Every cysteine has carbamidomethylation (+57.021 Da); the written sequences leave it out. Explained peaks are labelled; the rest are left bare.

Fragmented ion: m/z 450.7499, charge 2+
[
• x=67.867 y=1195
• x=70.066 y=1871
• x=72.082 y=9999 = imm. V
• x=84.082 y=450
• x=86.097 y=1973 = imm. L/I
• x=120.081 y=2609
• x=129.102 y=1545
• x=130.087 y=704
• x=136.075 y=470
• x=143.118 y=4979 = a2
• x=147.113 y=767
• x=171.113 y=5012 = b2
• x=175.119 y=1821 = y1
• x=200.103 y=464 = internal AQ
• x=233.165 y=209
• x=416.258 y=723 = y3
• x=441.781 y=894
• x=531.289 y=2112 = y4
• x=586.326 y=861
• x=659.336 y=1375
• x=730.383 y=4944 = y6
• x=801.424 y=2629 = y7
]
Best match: VAAQDLQR (very strong)
Elemental formula: C37H65N13O13; Calculated mass: 899.4825 Da; Precursor error: +3.1 ppm; Bond coverage: 5 of 7; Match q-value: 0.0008; From protein: Tol-Pal system protein TolB (tolB, P0A173); Protein positions: 360-367; Taxon: Pseudomonas putida; Observed mass: 899.485 Da

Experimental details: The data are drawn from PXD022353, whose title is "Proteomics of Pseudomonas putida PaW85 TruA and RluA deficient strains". The sample was sourced from Pseudomonas putida KT2440. Proteins were proteolysed with trypsin. The spectra were recorded on LTQ Orbitrap XL.